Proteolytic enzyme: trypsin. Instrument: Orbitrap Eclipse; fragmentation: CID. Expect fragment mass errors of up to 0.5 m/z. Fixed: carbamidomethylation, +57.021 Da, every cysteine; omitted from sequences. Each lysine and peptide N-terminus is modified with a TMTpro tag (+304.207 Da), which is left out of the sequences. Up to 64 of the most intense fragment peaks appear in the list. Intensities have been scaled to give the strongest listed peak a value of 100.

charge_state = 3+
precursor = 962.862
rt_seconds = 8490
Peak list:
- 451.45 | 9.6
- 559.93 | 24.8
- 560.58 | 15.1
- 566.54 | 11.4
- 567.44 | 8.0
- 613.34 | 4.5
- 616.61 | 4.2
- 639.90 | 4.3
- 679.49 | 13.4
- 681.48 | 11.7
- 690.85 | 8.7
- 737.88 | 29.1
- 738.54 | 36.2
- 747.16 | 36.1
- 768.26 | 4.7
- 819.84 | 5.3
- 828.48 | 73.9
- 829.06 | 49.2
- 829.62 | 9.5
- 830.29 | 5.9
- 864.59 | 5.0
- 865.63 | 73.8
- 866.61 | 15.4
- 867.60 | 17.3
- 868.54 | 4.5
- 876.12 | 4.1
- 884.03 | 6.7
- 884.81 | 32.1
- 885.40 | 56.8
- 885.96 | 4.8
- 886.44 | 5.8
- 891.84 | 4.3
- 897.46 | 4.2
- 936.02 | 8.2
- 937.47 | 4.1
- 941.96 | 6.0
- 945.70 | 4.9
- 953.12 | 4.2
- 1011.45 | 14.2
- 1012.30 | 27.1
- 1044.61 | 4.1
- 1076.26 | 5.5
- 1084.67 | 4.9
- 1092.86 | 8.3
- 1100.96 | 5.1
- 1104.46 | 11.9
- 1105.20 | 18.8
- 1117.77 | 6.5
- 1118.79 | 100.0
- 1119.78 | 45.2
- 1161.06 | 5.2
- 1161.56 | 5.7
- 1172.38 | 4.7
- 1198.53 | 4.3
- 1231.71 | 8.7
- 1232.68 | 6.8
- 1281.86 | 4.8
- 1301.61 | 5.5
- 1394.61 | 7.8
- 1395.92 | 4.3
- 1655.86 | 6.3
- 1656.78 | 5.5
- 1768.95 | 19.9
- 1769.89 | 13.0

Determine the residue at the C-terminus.
K, that is, lysine.

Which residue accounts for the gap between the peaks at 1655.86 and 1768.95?
The difference is 113.09, which corresponds to leucine or isoleucine (L/I), residue mass 113.08.

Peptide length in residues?
Length: 19 residues.

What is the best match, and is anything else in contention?
YWNVGPQETLYLPGVWLDK
Confidence in the match: 99%

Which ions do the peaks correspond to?
451.45	y1
559.93	y7^2+
566.54	y2
616.61	y8^2+
679.49	y3
681.48	b9-18^2+
737.88	b10-18^2+
747.16	b10^2+
828.48	b11^2+
865.63	y4
866.61	y4 isotope
867.60	b4
868.54	b4 isotope
876.12	b12-18^2+
885.40	b12^2+
953.12	b14-18^2+
1104.46	b16^2+
1118.79	y7
1119.78	y7 isotope
1231.71	y8
1232.68	y8 isotope
1655.86	b11
1656.78	b11 isotope
1768.95	b12
1769.89	b12 isotope

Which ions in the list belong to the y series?
y1, y2, y3, y4, y7 and y8.

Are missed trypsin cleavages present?
None.